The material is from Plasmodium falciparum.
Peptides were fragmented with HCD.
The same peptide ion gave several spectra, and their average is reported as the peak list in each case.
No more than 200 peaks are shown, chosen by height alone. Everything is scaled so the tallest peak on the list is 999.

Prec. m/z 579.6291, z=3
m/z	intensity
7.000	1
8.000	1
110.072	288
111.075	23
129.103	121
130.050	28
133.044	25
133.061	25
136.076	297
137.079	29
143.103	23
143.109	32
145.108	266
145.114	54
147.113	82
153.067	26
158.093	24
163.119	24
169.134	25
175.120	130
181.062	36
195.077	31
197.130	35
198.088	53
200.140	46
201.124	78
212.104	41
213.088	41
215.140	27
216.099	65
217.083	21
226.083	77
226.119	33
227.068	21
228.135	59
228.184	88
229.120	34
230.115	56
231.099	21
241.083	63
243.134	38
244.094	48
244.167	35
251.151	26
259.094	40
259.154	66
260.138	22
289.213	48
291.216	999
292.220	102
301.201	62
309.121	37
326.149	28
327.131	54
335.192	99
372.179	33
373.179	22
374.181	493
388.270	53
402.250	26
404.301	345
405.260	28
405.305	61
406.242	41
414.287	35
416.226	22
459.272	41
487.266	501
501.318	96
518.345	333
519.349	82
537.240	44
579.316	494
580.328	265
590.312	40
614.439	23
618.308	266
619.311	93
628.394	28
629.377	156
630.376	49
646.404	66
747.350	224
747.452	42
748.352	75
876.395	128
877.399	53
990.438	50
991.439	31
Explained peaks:
m/z 291.216: y1 +K[iTRAQ4plex]
m/z 404.301: y2 +L
m/z 518.345: y3 +N
m/z 646.404: y4 +Q
m/z 747.452: y5 +T
m/z 259.154: b1 +[iTRAQ4plex]-N
m/z 374.181: b2 +D
m/z 487.266: b3 +I
m/z 618.308: b4 +M
m/z 747.350: b5 +E
m/z 876.395: b6 +E
m/z 990.438: b7 +N
m/z 501.318: y3-NH3
m/z 628.394: y4-H2O
m/z 629.377: y4-NH3
m/z 459.272: a3
m/z 590.312: a4
m/z 198.088: int NT-H2O
m/z 200.140: int NL-CO
m/z 201.124: int DI-CO
m/z 212.104: int TQ-H2O
m/z 216.099: int NT
m/z 226.083: int EN-H2O
m/z 228.135: int NL
m/z 229.120: int DI
m/z 230.115: int TQ
m/z 231.099: int EE-CO
m/z 241.083: int EE-H2O
m/z 244.094: int EN
m/z 259.094: int EE
m/z 145.108: tag ion
m/z 292.220: y1 isotope
m/z 405.305: y2 isotope
m/z 519.349: y3 isotope
m/z 619.311: b4 isotope
m/z 630.376: y4-NH3 isotope
m/z 748.352: b5 isotope
m/z 877.399: b6 isotope
m/z 991.439: b7 isotope
First choice: [iTRAQ4plex]-NDIMEENTQNLK[iTRAQ4plex] (confidence 99%)
PTMs: an iTRAQ 4-plex tag on the N-terminus and an iTRAQ 4-plex tag on K12
Share of listed intensity explained: 63%